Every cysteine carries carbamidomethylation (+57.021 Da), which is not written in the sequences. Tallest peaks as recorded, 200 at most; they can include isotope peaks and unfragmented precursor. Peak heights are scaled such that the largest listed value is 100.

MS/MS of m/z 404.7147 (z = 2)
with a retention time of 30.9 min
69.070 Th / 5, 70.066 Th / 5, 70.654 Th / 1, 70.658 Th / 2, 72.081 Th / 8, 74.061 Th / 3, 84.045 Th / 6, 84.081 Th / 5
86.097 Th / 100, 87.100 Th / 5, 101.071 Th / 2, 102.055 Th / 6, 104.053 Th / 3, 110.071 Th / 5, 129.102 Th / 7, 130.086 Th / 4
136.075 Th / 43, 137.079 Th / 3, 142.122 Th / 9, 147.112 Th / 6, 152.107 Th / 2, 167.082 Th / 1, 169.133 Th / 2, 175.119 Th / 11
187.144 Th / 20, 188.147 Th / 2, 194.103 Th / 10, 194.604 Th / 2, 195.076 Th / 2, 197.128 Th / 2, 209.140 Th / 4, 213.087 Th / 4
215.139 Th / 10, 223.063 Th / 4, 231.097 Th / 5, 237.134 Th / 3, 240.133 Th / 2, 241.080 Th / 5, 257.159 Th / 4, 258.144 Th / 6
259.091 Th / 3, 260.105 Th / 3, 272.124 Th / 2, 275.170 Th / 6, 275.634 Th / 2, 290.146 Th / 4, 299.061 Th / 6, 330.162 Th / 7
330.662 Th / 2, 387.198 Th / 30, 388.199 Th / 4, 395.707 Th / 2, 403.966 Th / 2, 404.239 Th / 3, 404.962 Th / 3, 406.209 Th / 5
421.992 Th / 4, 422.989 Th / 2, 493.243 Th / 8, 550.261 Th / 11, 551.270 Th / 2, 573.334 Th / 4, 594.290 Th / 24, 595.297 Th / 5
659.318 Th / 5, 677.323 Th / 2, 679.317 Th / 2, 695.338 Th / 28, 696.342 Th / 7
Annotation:
147.11  y1
275.17  y2
493.24  y4
594.29  y5
695.34  y6
215.14  b2
129.10  y1-H2O
130.09  y1-NH3
257.16  y2-H2O
258.14  y2-NH3
388.20  y3-H2O
677.32  y6-H2O
197.13  b2-H2O
187.14  a2
395.71  p-H2O^2+
260.11  int MQ
74.06  Imm-T
84.05  Imm-Q-NH3
84.08  Imm-K-NH3
86.10  Imm-L/I
101.07  Imm-Q
104.05  Imm-M
87.10  Imm-L/I iso1
188.15  a2 iso1
595.30  y5 iso1
696.34  y6 iso1
Sequence: ITTSMQK, 98%
Formula: C33H61N9O12S
Error: -1.5 ppm
Share of listed intensity explained: 53%
Cleavages seen: 5 of 6
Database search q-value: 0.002
Source protein: Cullin-2 (CUL2, Q13617)
Protein positions: 653-659
Protein's organism: Homo sapiens
Residues whose order the peaks leave open: S4-M5

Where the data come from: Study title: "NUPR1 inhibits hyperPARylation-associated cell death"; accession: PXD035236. The analysed material came from Homo sapiens. Conditions of this sample: strain: MiaPaCa-2; material: cell lysate immunoprecipitate; treatment: glucose starvation; time: 24 h; extract: anti-GFP immunoprecipitation (GFP-Trap). The proteins were cleaved with trypsin. Acquisition details: instrument Q Exactive Plus, fragmentation HCD.